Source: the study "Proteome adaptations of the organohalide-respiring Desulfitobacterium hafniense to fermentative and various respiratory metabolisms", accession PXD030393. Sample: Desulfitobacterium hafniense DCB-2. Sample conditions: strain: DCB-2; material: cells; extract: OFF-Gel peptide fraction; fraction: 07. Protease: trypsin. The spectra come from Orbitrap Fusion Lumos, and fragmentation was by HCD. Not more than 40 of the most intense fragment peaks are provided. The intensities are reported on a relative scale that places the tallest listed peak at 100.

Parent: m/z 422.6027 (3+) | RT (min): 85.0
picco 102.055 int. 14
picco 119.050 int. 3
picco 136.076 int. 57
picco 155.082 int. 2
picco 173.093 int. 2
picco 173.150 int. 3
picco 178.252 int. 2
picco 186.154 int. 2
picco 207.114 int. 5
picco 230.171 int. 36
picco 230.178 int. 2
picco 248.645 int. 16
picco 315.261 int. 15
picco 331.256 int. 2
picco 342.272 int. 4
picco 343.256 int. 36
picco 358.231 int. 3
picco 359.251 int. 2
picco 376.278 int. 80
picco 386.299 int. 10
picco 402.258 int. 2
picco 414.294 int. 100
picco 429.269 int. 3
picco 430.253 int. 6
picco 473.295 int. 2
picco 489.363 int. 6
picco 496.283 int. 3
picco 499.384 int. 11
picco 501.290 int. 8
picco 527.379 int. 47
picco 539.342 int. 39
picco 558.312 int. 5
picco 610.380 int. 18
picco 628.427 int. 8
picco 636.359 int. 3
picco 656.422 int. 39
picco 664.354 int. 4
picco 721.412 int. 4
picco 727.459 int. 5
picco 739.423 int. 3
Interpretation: [+229.1629]-IAIEAYK[+229.1629]
Chance of being right: 99%
Mods: a TMT 6/10/11-plex tag on the N-terminus and a TMT 6/10/11-plex tag on K7
Error: +5.2 ppm
Intensity explained: 85%
Backbone bonds with an ion: 6 of 6
Organism: Desulfitobacterium hafniense
Residues whose order the peaks leave open: none
Fragment ions: imm(E) = 102.055, imm(Y) = 136.076, cleaved tag = 230.171, a1 = 315.261, b1 = 343.256, y1-NH3 = 359.251, y1 = 376.278, a2 = 386.299, b2 = 414.294, a3 = 499.384, b3 = 527.379, y2 = 539.342, y3 = 610.380, a4 = 628.427, b4 = 656.422, y4-H2O = 721.412, b5 = 727.459, y4 = 739.423